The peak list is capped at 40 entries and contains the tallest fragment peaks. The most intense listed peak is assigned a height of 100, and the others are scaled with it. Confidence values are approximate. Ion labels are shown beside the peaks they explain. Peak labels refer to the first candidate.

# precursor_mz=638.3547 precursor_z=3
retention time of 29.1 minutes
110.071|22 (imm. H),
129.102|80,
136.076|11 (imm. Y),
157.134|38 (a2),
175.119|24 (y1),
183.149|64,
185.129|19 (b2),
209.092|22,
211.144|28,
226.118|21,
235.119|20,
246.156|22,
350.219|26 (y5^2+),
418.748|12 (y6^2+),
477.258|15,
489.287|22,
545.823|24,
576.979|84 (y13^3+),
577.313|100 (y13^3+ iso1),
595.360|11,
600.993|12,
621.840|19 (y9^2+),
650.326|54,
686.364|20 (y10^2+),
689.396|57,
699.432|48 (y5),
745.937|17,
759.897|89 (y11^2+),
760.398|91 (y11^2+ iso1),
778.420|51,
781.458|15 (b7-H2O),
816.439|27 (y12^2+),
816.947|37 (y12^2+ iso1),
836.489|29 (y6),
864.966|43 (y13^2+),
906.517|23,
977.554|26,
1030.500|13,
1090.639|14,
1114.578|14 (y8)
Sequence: LAPIFEKYDHPLWKR
Conf.: 99%
Alternative assignments: none found
Modified residues: none | Molecular formula: C93H137N23O21 | Monoisotopic mass: 1912.0359 Da | Precursor mass error: +3.3 ppm | Intensity explained: 56% | Cleavages seen: 9 of 14 | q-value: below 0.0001 | Protein match: Glycosyl hydrolase family 109 protein 1 (Amuc_0017, B2UL75) | Location: 387-401 | Species: Akkermansia muciniphila | Measured neutral mass: 1912.042 Da | Order not fixed by the main ion series: L1-A2, Y8-D9, P11-K14

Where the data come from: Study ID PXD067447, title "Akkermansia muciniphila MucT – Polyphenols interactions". Origin (species): Akkermansia muciniphila ATCC BAA-835. Sample conditions: strain: MucT (ATCC BAA-835); material: cells; medium: basal medium; treatment: vehicle control; time: 12 h. enzyme=trypsin. Fragmentation was carried out by HCD, with Orbitrap Exploris 480 as the instrument.